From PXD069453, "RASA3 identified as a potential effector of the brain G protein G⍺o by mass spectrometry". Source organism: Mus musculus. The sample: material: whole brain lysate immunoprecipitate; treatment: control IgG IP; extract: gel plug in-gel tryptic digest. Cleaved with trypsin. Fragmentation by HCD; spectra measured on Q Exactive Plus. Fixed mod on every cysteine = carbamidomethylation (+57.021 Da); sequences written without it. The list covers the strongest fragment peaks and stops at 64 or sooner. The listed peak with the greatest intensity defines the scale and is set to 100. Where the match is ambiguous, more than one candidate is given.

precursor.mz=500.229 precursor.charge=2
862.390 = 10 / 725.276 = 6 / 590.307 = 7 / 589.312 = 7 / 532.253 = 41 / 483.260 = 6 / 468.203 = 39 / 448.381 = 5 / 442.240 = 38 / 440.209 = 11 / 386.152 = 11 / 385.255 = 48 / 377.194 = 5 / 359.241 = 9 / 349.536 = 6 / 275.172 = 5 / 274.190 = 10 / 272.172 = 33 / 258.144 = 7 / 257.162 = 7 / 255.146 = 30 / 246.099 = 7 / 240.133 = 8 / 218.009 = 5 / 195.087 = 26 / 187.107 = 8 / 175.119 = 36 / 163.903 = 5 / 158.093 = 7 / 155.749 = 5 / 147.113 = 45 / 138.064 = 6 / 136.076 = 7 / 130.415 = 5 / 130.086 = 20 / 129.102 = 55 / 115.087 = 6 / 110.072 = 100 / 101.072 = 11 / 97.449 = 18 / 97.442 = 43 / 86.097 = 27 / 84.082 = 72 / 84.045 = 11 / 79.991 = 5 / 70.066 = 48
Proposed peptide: HGCIPCQK
Estimated confidence: 0.99
Formula: C40H66N14O12S2 | Monoisotopic mass: 998.4426 Da | Explained intensity: 60% | Backbone bonds with an ion: 5 of 7 | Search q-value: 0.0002 | Protein match: Ubiquitin carboxyl-terminal hydrolase CYLD (Cyld, Q80TQ2) | Location: 847-854 | Taxon: Mus musculus
Interpreted peaks:
70.07 imm(P)
84.05 imm(Q-NH3)
84.08 imm(K-NH3)
86.10 imm(L/I)
101.07 imm(Q)
110.07 imm(H)
129.10 y1-H2O
130.09 y1-NH3
147.11 y1
195.09 b2
257.16 y2-H2O
258.14 y2-NH3
275.17 y2
386.15 internal PCQ
440.21 a4
468.20 b4
532.25 y4
725.28 b6
862.39 y7